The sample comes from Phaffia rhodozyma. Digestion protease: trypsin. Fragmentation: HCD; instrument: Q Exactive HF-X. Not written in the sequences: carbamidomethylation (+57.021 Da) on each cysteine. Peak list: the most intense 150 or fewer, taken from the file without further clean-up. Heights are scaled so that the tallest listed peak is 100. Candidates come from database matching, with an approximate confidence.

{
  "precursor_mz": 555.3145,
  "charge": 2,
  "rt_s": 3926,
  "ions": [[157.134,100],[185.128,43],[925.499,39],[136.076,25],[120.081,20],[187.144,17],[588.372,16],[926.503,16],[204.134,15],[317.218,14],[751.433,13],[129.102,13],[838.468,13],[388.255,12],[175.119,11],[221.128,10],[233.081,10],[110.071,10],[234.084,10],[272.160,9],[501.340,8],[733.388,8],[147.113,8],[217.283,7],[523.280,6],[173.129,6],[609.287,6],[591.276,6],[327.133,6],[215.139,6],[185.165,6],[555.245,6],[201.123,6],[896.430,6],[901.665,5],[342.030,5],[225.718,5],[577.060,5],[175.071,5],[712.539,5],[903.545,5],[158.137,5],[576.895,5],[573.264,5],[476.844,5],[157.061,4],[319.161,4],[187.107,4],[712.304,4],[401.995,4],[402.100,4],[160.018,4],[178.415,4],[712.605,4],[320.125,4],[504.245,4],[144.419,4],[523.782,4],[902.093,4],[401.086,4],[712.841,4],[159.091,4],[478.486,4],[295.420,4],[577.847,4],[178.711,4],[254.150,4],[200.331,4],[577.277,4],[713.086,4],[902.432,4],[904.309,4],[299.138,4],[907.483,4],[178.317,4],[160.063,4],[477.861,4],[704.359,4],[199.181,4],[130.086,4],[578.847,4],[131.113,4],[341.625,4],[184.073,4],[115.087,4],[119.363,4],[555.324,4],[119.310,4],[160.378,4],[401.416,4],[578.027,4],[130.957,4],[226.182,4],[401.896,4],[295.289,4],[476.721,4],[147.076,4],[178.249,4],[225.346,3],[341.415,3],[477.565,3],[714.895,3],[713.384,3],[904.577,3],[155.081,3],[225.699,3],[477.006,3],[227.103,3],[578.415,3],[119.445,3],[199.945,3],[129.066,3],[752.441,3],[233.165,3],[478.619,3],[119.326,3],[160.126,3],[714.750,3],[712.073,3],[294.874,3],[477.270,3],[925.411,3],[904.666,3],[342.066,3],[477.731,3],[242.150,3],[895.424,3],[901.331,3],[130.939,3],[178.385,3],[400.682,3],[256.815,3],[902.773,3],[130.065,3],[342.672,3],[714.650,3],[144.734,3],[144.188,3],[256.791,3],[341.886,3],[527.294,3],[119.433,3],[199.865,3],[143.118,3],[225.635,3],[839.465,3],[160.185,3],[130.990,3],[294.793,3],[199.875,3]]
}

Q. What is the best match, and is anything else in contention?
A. ALSSYSLALGK
Posterior probability: 99%
Alternative assignments: n/a

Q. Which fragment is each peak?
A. 147.11: y1, 204.13: y2, 317.22: y3, 388.26: y4, 501.34: y5, 588.37: y6, 751.43: y7, 838.47: y8, 925.50: y9, 185.13: b2, 272.16: b3, 609.29: b6, 129.10: y1-H2O, 130.09: y1-NH3, 187.11: y2-NH3, 907.48: y9-H2O, 254.15: b3-H2O, 504.25: b5-H2O, 591.28: b6-H2O, 704.36: b7-H2O, 157.13: a2, 147.08: int SS-CO, 157.06: int SS-H2O, 173.13: int LS-CO, 175.07: int SS, 201.12: int LS, 242.15: int ALG, 136.08: immonium Y, 158.14: a2+i, 752.44: y7+i, 839.47: y8+i, 926.50: y9+i

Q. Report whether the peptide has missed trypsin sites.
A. The peptide contains none.